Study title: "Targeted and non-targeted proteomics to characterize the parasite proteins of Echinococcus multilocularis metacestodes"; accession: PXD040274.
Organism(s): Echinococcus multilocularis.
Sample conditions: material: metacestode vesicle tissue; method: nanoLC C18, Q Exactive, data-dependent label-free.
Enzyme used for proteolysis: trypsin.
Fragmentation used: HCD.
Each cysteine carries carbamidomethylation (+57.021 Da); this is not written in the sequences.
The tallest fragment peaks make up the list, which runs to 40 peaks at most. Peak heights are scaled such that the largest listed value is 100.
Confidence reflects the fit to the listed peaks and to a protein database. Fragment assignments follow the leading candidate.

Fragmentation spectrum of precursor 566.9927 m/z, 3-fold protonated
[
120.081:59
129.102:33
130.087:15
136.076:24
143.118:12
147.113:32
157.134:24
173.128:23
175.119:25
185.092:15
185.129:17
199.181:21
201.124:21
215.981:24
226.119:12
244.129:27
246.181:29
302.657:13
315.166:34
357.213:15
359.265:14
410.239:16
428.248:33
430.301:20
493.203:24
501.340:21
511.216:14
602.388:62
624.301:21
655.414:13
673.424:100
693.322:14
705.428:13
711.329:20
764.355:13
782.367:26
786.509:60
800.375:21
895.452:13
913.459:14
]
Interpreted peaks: 147.113 = y1 +K, 246.181 = y2 +V, 359.265 = y3 +I, 430.301 = y4 +A, 501.340 = y5 +A, 602.388 = y6 +T, 673.424 = y7 +A, 786.509 = y8 +L, 800.375 = b9, 913.459 = b10 +I, 129.102 = y1-H2O, 130.087 = y1-NH3, 655.414 = y7-H2O, 511.216 = b6-H2O, 624.301 = b7-H2O, 711.329 = b8-H2O, 782.367 = b9-H2O, 895.452 = b10-H2O, 157.134 = internal AI-CO, 173.128 = internal LS-CO, 185.092 = internal PS, 185.129 = internal AI, 201.124 = internal LS, 226.119 = internal ATA-H2O, 244.129 = internal ATA, 315.166 = internal ATAA, 357.213 = internal LATA
Best hit: ETGPSGLSAILATAAIVK, probability 99%
Mods: none
Error: -0.0 ppm
Explained intensity: 71%
Bonds covered: 9 of 17
Protein's organism: Echinococcus multilocularis
Residues whose order the peaks leave open: E1-A9